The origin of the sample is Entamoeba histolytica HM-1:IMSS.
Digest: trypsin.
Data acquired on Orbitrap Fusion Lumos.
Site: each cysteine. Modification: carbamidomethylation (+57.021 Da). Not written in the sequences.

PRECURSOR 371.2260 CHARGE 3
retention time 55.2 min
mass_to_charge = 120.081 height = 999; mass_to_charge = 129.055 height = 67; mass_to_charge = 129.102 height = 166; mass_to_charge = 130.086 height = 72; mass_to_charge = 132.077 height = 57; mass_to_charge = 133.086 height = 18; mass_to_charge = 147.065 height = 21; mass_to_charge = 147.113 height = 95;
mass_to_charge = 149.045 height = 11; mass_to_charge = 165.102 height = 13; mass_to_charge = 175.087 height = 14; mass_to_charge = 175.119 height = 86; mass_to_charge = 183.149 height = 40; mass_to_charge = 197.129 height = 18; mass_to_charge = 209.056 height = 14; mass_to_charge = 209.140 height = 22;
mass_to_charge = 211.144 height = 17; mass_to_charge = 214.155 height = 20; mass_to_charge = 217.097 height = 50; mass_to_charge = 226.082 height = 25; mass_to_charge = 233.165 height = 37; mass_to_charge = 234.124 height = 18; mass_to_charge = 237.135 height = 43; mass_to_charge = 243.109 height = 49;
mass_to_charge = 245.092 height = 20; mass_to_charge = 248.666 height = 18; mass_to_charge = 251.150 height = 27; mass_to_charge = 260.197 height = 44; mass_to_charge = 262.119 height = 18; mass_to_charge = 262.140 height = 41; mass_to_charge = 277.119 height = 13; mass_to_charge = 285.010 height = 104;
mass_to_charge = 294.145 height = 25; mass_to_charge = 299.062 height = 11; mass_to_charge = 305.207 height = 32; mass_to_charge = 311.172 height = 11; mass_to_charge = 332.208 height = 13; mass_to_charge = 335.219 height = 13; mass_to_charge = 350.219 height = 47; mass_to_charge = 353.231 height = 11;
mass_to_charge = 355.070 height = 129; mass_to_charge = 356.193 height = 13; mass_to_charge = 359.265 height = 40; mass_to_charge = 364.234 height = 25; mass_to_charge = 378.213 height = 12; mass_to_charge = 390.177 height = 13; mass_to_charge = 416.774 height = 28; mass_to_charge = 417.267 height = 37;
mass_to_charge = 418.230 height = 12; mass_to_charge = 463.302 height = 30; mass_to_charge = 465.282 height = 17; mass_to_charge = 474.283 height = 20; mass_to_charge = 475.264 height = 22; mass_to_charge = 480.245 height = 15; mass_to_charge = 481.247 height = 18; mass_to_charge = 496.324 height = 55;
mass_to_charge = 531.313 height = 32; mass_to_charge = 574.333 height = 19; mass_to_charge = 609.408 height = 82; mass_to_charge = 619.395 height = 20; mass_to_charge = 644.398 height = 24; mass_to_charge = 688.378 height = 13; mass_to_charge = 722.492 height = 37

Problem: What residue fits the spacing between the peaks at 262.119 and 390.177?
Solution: Measured gap 128.058 versus residue mass 128.059: a match to glutamine (Q).

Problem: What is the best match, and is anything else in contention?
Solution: {"FNQILHVLK": "99%"}

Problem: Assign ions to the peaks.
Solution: 120.081 is F immonium, 129.102 is y1-H2O, 130.086 is y1-NH3, 147.113 is y1, 209.140 is internal HV-CO, 234.124 is a2, 237.135 is internal HV, 243.109 is internal NQ, 245.092 is b2-NH3, 248.666 is y4^2, 251.150 is internal LH, 260.197 is y2, 262.119 is b2, 305.207 is y5^2, 350.219 is internal LHV, 356.193 is internal NQI, 359.265 is y3, 364.234 is internal ILH, 390.177 is b3, 417.267 is y7-NH3^2, 418.230 is b7-NH3^2, 463.302 is internal ILHV, 496.324 is y4, 609.408 is y5, 722.492 is y6